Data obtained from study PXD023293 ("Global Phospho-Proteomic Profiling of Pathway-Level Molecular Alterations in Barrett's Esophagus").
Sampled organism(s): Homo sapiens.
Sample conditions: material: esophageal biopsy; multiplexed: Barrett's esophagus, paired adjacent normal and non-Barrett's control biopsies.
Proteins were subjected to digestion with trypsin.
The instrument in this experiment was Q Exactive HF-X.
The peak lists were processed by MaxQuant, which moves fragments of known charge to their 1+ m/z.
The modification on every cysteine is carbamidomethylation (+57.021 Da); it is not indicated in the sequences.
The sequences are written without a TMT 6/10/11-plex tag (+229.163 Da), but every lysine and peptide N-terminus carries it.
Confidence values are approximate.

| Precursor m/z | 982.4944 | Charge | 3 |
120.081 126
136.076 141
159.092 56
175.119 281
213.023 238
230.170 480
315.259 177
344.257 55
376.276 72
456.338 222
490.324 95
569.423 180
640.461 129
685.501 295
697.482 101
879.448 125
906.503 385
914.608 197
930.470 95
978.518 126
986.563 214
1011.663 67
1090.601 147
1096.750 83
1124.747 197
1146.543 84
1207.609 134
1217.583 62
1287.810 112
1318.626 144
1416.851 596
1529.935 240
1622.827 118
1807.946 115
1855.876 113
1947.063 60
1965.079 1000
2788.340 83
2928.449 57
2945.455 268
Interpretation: LLLAGYDDFNCNIWDAMKGDR
Est. probability: 90%
PTMs: only the fixed ones | Elemental formula: C125[13C]8H203N31[15N]2O38S2 | Calculated mass: 2944.4617 Da | Backbone bonds with an ion: 8 of 20 | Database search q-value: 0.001 | Protein: Guanine nucleotide-binding protein G(I)/G(S)/G(T) subunit beta-2 (GNB2, P62879) | Species: Homo sapiens | Observed mass: 2944.461 Da | Residues whose order the peaks leave open: L1-L2, Y6-D8, F9-I13, W14-D15, A16-D20
Labelled peaks: 120.081 F immonium, 136.076 Y immonium, 159.092 W immonium, 175.119 y1, 230.170 tag ion, 315.259 a1, 456.338 b2, 569.423 b3, 640.461 b4, 697.482 b5, 906.503 y6, 1090.601 b8, 1207.609 y8, 1855.876 y13, 2945.455 precursor